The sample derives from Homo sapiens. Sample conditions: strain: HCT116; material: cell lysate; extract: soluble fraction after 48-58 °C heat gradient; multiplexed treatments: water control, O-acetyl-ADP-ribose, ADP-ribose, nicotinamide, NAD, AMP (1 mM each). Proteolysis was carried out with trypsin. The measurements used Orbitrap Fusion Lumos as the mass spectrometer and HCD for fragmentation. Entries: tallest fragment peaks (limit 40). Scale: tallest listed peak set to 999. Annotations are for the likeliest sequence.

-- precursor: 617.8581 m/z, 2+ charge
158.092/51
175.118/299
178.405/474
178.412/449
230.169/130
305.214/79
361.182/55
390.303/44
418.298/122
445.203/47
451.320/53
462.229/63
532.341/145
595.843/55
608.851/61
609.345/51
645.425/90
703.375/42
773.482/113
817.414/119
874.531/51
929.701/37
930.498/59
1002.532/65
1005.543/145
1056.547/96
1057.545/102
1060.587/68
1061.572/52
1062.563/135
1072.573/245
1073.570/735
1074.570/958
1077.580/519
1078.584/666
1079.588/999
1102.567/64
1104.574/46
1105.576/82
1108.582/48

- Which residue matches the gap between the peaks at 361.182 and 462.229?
  Here the gap is 101.047, a match for threonine (T) with its residue mass of 101.048.

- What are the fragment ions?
  * 158.09 = y1-NH3
* 175.12 = y1
* 305.21 = tag ion
* 361.18 = y3
* 390.30 = a1
* 418.30 = b1
* 445.20 = y4-NH3
* 462.23 = y4
* 532.34 = b2
* 608.85 = precursor-H2O++
* 609.35 = precursor-NH3++
* 645.43 = b3
* 703.38 = y6
* 773.48 = b4
* 817.41 = y7
* 874.53 = b5
* 1060.59 = b7

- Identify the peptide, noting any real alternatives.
  [TMTpro]-LNLQTGER
Chance of being right: 99%

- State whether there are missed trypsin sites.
  No site was missed.

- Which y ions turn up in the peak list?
  y1, y3, y4, y6 and y7.